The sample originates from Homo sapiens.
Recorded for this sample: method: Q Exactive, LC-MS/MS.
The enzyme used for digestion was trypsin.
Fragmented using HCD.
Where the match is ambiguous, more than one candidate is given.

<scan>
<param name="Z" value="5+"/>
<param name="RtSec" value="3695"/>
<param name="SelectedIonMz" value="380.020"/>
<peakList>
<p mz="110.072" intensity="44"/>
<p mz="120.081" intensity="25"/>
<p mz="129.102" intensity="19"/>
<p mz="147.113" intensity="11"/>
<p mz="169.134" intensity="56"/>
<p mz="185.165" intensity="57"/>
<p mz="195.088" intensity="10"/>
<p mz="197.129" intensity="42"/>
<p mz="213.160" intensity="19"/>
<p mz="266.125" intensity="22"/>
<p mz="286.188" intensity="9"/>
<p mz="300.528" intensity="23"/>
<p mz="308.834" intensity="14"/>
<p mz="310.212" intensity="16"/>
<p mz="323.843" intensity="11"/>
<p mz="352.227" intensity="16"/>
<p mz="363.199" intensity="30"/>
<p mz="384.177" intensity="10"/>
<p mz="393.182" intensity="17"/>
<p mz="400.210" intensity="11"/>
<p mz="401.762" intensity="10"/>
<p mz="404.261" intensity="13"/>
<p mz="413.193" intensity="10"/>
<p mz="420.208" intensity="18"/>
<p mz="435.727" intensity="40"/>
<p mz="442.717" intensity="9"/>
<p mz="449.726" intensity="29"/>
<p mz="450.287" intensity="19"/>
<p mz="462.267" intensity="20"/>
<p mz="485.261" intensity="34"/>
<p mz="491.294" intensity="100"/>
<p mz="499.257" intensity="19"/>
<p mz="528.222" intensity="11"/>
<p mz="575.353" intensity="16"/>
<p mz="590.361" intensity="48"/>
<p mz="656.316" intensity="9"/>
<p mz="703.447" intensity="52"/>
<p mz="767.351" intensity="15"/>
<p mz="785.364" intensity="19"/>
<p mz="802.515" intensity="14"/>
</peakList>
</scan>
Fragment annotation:
491.294  y4
185.165  int(IV-CO)
169.134  int(VP-CO)
703.447  y6
590.361  y5
110.072  Imm-H
197.129  int(VP)
449.726  b8(2+)
120.081  Imm-F
300.528  y8(3+)
266.125  b3
129.102  y1-H2O
450.287  y8(2+)
213.160  int(IV)
499.257  b9(2+)
785.364  b7
393.182  b7(2+)
352.227  y6(2+)
310.212  int(IVP)
767.351  b7-H2O
802.515  y7
404.261  y3
147.113  y1
528.222  b5
384.177  b7-H2O(2+)
401.762  y7(2+)
195.088  int(GH)
413.193  b4
656.316  b6
286.188  y2-NH3
Candidate: AGHFDKEIVPVLVSTRK [firm]
Mods: none
Chemical formula: C86H142N24O24
Explained intensity: 79%
Protein: Acetyl-CoA acetyltransferase, cytosolic (ACAT2, Q9BWD1)
Position in protein: 195-211
Organism: Homo sapiens
Measured neutral mass: 1895.064 Da
Order not shown by the fragments: A1-H3, T15-R16